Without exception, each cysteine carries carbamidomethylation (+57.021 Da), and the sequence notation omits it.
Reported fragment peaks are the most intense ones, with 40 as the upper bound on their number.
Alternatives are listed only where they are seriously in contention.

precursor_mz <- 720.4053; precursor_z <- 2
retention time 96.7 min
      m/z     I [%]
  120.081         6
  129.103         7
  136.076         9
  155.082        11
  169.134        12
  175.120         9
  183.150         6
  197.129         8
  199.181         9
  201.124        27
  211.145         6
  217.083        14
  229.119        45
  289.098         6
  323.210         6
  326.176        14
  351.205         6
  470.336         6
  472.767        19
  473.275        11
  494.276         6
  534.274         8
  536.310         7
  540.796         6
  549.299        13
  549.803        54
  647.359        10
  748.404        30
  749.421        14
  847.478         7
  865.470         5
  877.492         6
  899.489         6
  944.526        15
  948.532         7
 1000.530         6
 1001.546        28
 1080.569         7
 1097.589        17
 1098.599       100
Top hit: DLLPGPVTLVMER - firm
Formula: C64H110N16O19S
Monoisotopic mass: 1438.7854 Da
Matched intensity: 69%
Bond coverage: 9 of 12
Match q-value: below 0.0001
Organism: Homo sapiens
Measured neutral mass: 1438.796 Da
Order not fixed by the main ion series: D1-L2, V10-E12
Peak assignments: 1098.599 [y10], 549.803 [y10²⁺], 229.119 [b2], 748.404 [y6], 1001.546 [y9], 201.124 [a2], 472.767 [y8²⁺], 944.526 [y8], 169.134 [int PV-CO], 155.082 [int PG], 647.359 [y5], 175.120 [y1], 197.129 [int PV], 534.274 [y4], 847.478 [y7], 351.205 [int PGPV], 211.145 [int LP], 183.150 [int LP-CO], 540.796 [y10-H2O²⁺]

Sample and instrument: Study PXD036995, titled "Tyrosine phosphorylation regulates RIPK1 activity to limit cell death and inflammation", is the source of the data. Organism of origin: Homo sapiens. The study asks how tyrosine phosphorylation of RIPK1 regulates TNF-induced cell death and inflammation. For the proteomics part, Flag-tagged human RIPK1 was overexpressed in HEK293T cells and immunoprecipitated to identify associated proteins, including candidate kinases, by LC-MS/MS of excised gel bands. Conditions of this sample: strain: HEK293T; material: cells; genotype: overexpression of Flag-tagged human RIPK1; treatment: anti-Flag pull-down of Flag-RIPK1; extract: anti-Flag immunoprecipitate, in-gel tryptic digest. The peptides result from digestion with trypsin. Instrument: Orbitrap Fusion (fragmentation by HCD).